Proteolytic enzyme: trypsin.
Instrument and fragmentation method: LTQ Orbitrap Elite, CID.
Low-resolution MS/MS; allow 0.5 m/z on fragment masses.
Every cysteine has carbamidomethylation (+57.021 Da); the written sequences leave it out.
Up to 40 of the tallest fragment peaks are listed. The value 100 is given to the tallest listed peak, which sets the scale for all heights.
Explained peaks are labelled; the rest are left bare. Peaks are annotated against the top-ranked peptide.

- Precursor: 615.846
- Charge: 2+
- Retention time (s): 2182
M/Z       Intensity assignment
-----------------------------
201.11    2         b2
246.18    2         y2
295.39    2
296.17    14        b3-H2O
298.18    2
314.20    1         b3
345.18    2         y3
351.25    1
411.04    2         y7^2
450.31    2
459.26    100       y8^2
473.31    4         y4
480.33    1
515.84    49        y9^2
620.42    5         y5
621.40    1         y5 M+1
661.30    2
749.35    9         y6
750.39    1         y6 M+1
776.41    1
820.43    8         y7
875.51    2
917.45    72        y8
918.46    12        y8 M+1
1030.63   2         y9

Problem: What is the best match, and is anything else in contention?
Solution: LSLPAEFQVAR
Probability correct: 99%

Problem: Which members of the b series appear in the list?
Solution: b2 and b3.

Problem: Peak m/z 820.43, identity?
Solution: m/z 820.43 corresponds to y7, i.e. the last 7 residues (AEFQVAR), charge 1+.

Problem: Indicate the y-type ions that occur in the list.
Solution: y2, y3, y4, y5, y6, y7, y8 and y9.